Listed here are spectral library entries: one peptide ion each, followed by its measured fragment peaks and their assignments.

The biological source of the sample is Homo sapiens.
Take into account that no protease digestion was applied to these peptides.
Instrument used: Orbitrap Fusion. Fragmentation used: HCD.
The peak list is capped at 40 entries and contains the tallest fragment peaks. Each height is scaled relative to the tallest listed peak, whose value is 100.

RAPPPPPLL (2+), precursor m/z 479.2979
84.081; 12
86.096; 73 = immonium L/I
129.102; 38
132.102; 28 = y_1
136.076; 18
143.118; 9
149.105; 18
157.097; 8
159.113; 7
163.103; 25
173.129; 9
187.144; 9
197.632; 46
203.139; 21
211.629; 85 = b_4^2+
228.146; 46 = b_2
249.160; 27
260.156; 100 = b_5^2+
277.155; 19
308.683; 68 = b_6^2+
325.199; 63 = b_3
342.239; 7 = y_3
357.209; 68 = b_7^2+
390.240; 7
399.754; 11
413.751; 45 = b_8^2+
422.252; 13 = b_4
439.292; 21 = y_4
470.293; 12 = precursor-H2O^2+
519.305; 16 = b_5
616.358; 7 = b_6
655.415; 7
730.450; 9 = y_7
731.410; 7
744.462; 7
756.424; 14
770.433; 6
798.500; 8 = a_8
826.494; 23 = b_8
827.470; 15
How sure: 99%

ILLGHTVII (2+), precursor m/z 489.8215
84.081; 3
86.096; 100 = immonium L/I
90.055; 3
110.071; 17 = immonium H
129.102; 4
132.102; 23 = y_1
167.093; 2 = int(GH-CO)
195.088; 4 = int(GH)
199.181; 30 = a_2
201.087; 4
227.176; 19 = b_2
239.114; 3 = int(HT)
245.186; 8 = y_2
278.125; 4 = int(GHT-H2O)
296.136; 3 = int(GHT)
308.172; 4 = int(LGH)
322.188; 7
353.735; 2
391.210; 4
409.220; 4 = int(LGHT)
410.277; 3
421.257; 5 = int(LLGH)
424.274; 7 = b_8^2+
445.280; 4
508.289; 8
534.341; 5 = b_5
603.363; 4
617.378; 3 = b_6-H2O
621.373; 10 = y_6-H2O
635.388; 4 = b_6
639.384; 3 = y_6
647.425; 3
663.383; 2
706.463; 2 = a_7
716.446; 7 = b_7-H2O
734.457; 24 = b_7
752.464; 12 = y_7
760.509; 4
847.540; 25 = b_8
865.544; 3 = y_8
How sure: 99%

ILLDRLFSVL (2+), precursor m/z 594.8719
86.096; 89 = immonium L/I
120.080; 21 = immonium F
132.101; 23 = y_1
136.075; 7
173.482; 19
187.107; 10 = int(SV)
187.143; 12
199.180; 51 = a_2
227.175; 31 = b_2
231.170; 12 = y_2
239.095; 8
285.009; 11
287.006; 10
299.061; 11
318.202; 11 = y_3
355.069; 32
357.067; 52
368.192; 14
375.078; 7
515.326; 13
520.318; 24 = b_9-H2O^2+
529.322; 22 = b_9^2+
611.386; 15 = b_5
714.393; 10
724.469; 9 = b_6
734.456; 9 = y_6
831.469; 9 = y_7-H2O
843.545; 8 = a_7
849.481; 22 = y_7
871.539; 29 = b_7
930.574; 11 = a_8
940.561; 24 = b_8-H2O
943.524; 12
944.541; 10
958.571; 41 = b_8
962.566; 100 = y_8
973.463; 9
1029.645; 15 = a_9
1057.637; 24 = b_9
1075.653; 16 = y_9
How sure: 99%

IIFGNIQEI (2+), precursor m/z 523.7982
84.044; 18 = immonium E-H2O
84.081; 7
86.096; 100 = immonium L/I
87.055; 6 = immonium N
101.071; 10 = immonium Q
102.055; 8 = immonium E
104.053; 9
120.081; 16 = immonium F
129.102; 6
132.102; 38 = y_1
183.113; 5
197.128; 16
199.181; 27 = a_2
200.139; 15 = int(NI-CO)
227.175; 17 = b_2
228.134; 10 = int(NI)
242.150; 7 = int(IQ)
243.134; 31 = y_2-H2O
258.109; 5 = int(QE)
260.106; 4
261.145; 11 = y_2
319.140; 14 = int(FGN)
341.218; 6
371.193; 7 = y_3-H2O
387.203; 5
389.203; 6 = y_3
404.230; 7
432.225; 10 = int(IFGN)
458.250; 8
500.287; 6
515.286; 6 = precursor-NH3^2+
545.309; 13 = b_5
641.367; 5 = b_6-NH3
656.360; 11
658.393; 11 = b_6
769.424; 7 = b_7-NH3
786.451; 18 = b_7
820.421; 11 = y_7
898.467; 8 = b_8-NH3
915.491; 22 = b_8
How sure: 98%